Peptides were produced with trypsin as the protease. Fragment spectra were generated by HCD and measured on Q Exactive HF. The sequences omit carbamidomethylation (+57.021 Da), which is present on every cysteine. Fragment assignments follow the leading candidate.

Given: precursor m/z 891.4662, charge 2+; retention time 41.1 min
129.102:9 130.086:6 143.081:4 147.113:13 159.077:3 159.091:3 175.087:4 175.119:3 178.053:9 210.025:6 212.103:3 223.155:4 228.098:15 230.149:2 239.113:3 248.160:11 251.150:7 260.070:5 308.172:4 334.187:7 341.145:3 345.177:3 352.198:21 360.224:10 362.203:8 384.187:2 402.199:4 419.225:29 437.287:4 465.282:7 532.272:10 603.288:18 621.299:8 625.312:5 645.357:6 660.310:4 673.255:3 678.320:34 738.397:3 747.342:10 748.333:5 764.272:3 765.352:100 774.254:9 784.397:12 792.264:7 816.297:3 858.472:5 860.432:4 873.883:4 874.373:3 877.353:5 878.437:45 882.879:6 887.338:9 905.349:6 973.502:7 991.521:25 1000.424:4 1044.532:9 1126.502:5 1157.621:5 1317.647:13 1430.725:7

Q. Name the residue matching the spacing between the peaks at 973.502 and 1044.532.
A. Taking the difference yields 71.030, in agreement with alanine (A), residue mass 71.037.

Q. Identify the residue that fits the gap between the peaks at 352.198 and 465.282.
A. The gap amounts to 113.084; the matching residue is leucine or isoleucine (L/I) at residue mass 113.084.

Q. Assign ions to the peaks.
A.
y1+ 147.11
y4+ 360.22
y6+ 532.27
y7+ 645.36
y9+ 858.47
y10+ 973.50
y11+ 1044.53
y12+ 1157.62
y13+ 1317.65
y14+ 1430.73
y15++ 784.40
b3+ 352.20
b4+ 465.28
b5+ 625.31
b6+ 738.40
y1-H2O+ 129.10
y1-NH3+ 130.09
b3-H2O+ 334.19
a4+ 437.29

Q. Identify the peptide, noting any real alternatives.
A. LTHLCLADNVLGDGGVK (prob. 99%)